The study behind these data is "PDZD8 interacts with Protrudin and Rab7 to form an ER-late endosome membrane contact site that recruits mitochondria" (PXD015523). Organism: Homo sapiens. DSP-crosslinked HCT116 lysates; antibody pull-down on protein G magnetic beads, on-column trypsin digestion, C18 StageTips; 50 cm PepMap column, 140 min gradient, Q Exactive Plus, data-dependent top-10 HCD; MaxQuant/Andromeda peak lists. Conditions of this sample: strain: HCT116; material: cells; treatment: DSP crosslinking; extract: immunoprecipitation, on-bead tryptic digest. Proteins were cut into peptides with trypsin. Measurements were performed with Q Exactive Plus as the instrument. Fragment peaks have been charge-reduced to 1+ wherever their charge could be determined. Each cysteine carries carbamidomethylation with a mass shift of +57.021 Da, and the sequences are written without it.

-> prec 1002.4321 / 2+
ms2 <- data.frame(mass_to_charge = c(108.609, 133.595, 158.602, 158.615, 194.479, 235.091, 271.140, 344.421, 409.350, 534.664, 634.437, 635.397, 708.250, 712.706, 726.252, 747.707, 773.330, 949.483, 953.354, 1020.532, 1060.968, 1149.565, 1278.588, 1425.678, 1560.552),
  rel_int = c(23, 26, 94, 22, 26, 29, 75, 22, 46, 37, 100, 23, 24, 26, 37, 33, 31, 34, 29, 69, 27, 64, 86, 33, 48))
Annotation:
| m/z | ion |
|---|---|
| 235.091 | y2 |
| 271.140 | b3 |
| 708.250 | y6-H2O |
| 726.252 | y6 |
| 949.483 | b10 |
| 1020.532 | b11 |
| 1149.565 | b12 |
| 1278.588 | b13 |
| 1425.678 | b14 |
Call: NGVIQHTGAAAEEFNDDTD
Confidence: highly likely
Precursor mass error: -0.4 ppm
Cleavages seen: 7 of 18
Observed mass: 2002.850 Da